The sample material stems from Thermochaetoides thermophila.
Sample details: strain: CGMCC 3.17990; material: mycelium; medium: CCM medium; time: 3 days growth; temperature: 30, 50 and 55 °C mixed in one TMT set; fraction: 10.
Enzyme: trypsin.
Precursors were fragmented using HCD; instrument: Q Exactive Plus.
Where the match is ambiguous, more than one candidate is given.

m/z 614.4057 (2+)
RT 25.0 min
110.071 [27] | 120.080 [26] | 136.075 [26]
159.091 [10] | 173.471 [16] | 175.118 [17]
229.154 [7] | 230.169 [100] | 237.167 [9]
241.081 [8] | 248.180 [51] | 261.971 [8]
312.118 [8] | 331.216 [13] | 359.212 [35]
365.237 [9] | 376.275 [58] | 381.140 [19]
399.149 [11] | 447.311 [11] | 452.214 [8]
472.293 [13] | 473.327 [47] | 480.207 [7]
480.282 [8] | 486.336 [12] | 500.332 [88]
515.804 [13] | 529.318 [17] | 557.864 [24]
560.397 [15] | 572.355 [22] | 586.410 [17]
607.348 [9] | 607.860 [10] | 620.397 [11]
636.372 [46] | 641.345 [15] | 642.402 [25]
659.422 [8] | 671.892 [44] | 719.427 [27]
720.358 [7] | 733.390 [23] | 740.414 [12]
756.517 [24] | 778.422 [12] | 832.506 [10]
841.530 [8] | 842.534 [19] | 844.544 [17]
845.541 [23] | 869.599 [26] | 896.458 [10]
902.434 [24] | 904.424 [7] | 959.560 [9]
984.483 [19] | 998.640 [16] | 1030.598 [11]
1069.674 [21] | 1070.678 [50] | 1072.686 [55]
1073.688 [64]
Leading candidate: [TMT6plex]-EGIIPIK[TMT6plex]
Assignment confidence: 70%
Labelled peaks:
230.169  tag ion
331.216  a1
359.212  b1
376.275  y1
529.318  b3
586.410  y3
642.402  b4
869.599  y6